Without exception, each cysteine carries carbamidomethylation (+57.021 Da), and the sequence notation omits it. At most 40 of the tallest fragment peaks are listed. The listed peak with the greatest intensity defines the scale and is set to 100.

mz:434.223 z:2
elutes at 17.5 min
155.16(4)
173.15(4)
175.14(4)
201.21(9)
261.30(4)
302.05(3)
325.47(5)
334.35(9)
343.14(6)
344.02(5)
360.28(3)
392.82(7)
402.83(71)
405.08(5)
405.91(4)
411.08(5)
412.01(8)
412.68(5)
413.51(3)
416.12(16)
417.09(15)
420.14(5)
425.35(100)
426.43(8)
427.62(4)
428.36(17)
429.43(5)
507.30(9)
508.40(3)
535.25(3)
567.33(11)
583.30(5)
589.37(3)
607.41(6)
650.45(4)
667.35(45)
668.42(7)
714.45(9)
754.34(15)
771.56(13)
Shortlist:
1) LSCFVNK: 0.99
Chemical formula: C38H62N10O11S
Calculated monoisotopic mass: 866.4320 Da
Intensity explained: 47%
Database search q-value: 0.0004
Precursor neutral mass: 866.431 Da
Residues the ladder does not order: N6-K7
Annotation:
parent-H2O^2 425.35
y5 667.35
y6 754.34
y5^2 334.35
b2 201.21
y4 507.30
y5+i 668.42
b5 607.41
a2 173.15
y2 261.30
y4+i 508.40
y3 360.28
b5-H2O 589.37

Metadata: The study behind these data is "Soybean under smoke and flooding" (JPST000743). Experimental condition: organism: Glycine max. The proteins underwent trypsin digestion. The spectra were recorded on LTQ Orbitrap. Expect fragment mass errors of up to 0.5 m/z.